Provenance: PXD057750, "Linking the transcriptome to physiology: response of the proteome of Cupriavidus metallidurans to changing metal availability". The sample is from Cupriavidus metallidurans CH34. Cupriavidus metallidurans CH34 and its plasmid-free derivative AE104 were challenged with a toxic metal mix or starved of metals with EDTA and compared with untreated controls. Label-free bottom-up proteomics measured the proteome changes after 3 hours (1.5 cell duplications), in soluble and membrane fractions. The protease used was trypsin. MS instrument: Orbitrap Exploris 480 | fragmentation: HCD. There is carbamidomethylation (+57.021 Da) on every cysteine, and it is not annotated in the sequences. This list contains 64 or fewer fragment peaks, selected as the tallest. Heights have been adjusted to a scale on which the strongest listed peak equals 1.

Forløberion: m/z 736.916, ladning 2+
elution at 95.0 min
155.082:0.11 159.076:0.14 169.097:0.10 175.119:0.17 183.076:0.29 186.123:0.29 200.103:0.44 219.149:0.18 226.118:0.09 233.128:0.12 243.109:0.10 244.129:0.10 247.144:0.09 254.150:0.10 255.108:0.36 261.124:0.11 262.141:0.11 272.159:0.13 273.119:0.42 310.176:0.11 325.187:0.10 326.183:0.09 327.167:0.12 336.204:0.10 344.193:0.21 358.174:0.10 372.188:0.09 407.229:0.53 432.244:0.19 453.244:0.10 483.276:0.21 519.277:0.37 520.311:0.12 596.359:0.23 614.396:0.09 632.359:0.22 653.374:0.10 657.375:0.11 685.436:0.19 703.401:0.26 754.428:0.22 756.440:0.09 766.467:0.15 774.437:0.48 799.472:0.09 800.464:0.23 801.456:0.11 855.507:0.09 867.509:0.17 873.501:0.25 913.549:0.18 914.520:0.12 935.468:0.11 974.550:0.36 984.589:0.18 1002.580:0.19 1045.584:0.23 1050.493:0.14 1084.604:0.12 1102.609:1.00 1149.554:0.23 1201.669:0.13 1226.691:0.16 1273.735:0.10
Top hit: AQTGIFVVHIPYK
Match probability: 99%
Modifications: none
Calculated mass: 1471.8187 Da
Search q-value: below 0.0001
Protein: Extra-cytoplasmic Solute Receptor (bug, Q1LIR8)
Species: Cupriavidus metallidurans
Neutral mass: 1471.817 Da
Fragment matches: 310.176 = y2 | 407.229 = y3 | 520.311 = y4 | 657.375 = y5 | 756.440 = y6 | 855.507 = y7 | 1002.580 = y8 | 1273.735 = y11 | 200.103 = b2 | 358.174 = b4 | 183.076 = b2-NH3 | 453.244 = b5-H2O
Apparently also in the isolation window: GTNVGATVAALSGLDK (2+), giving 159.076 = b2 | 262.141 = y2 | 273.119 = b3 | 372.188 = b4 | 432.244 = y4 | 519.277 = y5 | 632.359 = y6 | 703.401 = y7 | 774.437 = y8 | 873.501 = y9 | 974.550 = y10 | 1045.584 = y11 | 1102.609 = y12